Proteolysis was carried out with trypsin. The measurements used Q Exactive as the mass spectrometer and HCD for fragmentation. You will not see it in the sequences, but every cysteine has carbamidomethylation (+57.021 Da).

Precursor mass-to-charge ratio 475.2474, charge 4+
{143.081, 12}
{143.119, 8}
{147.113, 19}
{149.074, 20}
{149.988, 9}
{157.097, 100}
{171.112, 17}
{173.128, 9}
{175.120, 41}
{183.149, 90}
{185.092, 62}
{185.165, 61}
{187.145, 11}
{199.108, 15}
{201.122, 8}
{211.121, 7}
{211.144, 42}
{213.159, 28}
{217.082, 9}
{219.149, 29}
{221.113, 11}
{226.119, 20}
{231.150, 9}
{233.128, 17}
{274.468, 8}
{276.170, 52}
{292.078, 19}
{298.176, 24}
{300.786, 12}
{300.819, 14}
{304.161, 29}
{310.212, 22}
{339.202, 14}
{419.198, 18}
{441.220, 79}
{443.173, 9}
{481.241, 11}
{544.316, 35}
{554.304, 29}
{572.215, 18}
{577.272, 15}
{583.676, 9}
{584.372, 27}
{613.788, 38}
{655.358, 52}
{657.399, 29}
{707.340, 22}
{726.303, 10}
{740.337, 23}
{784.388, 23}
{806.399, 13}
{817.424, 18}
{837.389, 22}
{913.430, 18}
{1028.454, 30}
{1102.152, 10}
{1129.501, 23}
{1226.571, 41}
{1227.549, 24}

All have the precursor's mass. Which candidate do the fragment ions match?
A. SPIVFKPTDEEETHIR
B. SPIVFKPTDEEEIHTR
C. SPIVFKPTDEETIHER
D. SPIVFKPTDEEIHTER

Answer: C (SPIVFKPTDEETIHER). The counts of b and y ions that match are 11 for A, 12 for B, 15 for C and 12 for D.

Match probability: 0.99
Fragment assignments:
- 157.097: a2
- 171.112: int PT-CO
- 175.120: y1
- 183.149: int PI-CO
- 185.092: b2
- 185.165: int IV-CO
- 199.108: int PT
- 211.144: int PI
- 213.159: int IV
- 217.082: int TD
- 221.113: y3++
- 276.170: int FK
- 298.176: b3
- 304.161: y2
- 310.212: int PIV
- 441.220: y3
- 443.173: int PTDE
- 481.241: int ETIH
- 544.316: b5
- 554.304: y4
- 572.215: int PTDEE
- 613.788: y10++
- 655.358: y5
- 784.388: y6
- 913.430: y7
- 1028.454: y8
- 1129.501: y9
- 1226.571: y10